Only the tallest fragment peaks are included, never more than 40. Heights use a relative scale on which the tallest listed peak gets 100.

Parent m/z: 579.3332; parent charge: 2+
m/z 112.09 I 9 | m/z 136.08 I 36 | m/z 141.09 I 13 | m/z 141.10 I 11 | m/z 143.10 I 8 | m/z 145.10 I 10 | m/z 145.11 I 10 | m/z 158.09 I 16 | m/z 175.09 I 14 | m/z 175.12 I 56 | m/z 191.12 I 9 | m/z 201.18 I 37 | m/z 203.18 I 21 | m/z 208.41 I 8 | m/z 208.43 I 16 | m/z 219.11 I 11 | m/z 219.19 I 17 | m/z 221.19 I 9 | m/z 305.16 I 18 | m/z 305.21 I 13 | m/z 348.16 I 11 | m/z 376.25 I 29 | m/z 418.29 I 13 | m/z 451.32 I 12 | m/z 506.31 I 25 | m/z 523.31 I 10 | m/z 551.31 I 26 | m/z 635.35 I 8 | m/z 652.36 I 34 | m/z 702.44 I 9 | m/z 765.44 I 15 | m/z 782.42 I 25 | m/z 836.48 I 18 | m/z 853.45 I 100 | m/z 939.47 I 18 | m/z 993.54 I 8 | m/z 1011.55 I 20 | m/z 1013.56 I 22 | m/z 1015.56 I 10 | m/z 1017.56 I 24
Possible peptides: {"(+304.21)-AFELAFR": "very strong"}
Modified residues: an iTRAQ 8-plex tag on the N-terminus; Molecular formula: C48[13C]7H84N13[15N]O13; Calculated mass: 1156.6547 Da; Mass error: -2.5 ppm; Explained intensity: 35%; Backbone bonds with an ion: 6 of 6; Source protein: Elongation factor Ts, mitochondrial (EFTS, A0A9R1KYH3); Position in protein: 351-357; Precursor neutral mass: 1156.652 Da; Peptide ends: one end was not made by the enzyme
Assigned peaks:
m/z 112.09 I 9 R-NH3 immonium | m/z 136.08 I 36 n/a | m/z 141.09 I 13 n/a | m/z 141.10 I 11 n/a | m/z 143.10 I 8 n/a | m/z 145.10 I 10 n/a | m/z 145.11 I 10 n/a | m/z 158.09 I 16 y1-NH3 | m/z 175.09 I 14 n/a | m/z 175.12 I 56 y1 | m/z 191.12 I 9 n/a | m/z 201.18 I 37 n/a | m/z 203.18 I 21 n/a | m/z 208.41 I 8 n/a | m/z 208.43 I 16 n/a | m/z 219.11 I 11 n/a | m/z 219.19 I 17 n/a | m/z 221.19 I 9 n/a | m/z 305.16 I 18 y2-NH3 | m/z 305.21 I 13 intact tag | m/z 348.16 I 11 n/a | m/z 376.25 I 29 b1 | m/z 418.29 I 13 n/a | m/z 451.32 I 12 n/a | m/z 506.31 I 25 y4 | m/z 523.31 I 10 b2 | m/z 551.31 I 26 n/a | m/z 635.35 I 8 y5 | m/z 652.36 I 34 b3 | m/z 702.44 I 9 n/a | m/z 765.44 I 15 b4 | m/z 782.42 I 25 y6 | m/z 836.48 I 18 b5 | m/z 853.45 I 100 n/a | m/z 939.47 I 18 n/a | m/z 993.54 I 8 n/a | m/z 1011.55 I 20 n/a | m/z 1013.56 I 22 n/a | m/z 1015.56 I 10 n/a | m/z 1017.56 I 24 n/a

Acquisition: The sample derives from Triticum aestivum. Digestion protease: trypsin. Mass spectrometer: Q Exactive HF.